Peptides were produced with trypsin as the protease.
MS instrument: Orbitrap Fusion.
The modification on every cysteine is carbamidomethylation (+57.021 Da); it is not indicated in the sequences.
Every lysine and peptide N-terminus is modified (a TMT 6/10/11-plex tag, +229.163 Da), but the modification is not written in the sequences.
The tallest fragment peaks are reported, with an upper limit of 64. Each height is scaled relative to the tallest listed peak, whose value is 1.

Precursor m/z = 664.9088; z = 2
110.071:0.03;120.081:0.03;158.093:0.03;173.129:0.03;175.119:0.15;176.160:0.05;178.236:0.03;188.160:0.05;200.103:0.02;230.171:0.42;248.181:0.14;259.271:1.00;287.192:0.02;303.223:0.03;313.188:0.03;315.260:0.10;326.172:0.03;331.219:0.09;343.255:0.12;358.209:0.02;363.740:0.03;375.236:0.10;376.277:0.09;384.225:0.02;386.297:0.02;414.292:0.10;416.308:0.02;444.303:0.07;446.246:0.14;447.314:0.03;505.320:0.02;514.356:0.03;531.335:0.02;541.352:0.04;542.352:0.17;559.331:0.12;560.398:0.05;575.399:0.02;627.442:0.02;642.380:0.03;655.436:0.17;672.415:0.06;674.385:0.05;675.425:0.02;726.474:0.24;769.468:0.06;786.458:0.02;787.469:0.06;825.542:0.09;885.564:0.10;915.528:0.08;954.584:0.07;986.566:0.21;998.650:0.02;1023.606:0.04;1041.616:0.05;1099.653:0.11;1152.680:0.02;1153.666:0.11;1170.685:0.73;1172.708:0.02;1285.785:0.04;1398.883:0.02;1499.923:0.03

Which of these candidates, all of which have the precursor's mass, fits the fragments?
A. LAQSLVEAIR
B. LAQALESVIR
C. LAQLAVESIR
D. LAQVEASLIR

C, sequence LAQLAVESIR.

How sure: firm
Matched peaks: {"158.093": "y1-17", "175.119": "y1", "230.171": "intact tag", "313.188": "internal-AQL", "315.260": "a1", "343.255": "b1", "358.209": "y3-17", "375.236": "y3", "384.225": "internal-AQLA", "386.297": "a2", "414.292": "b2", "514.356": "a3", "542.352": "b3", "627.442": "a4", "655.436": "b4", "674.385": "y6", "726.474": "b5", "787.469": "y7", "825.542": "b6", "915.528": "y8", "954.584": "b7", "986.566": "y9", "1023.606": "b8-18", "1041.616": "b8"}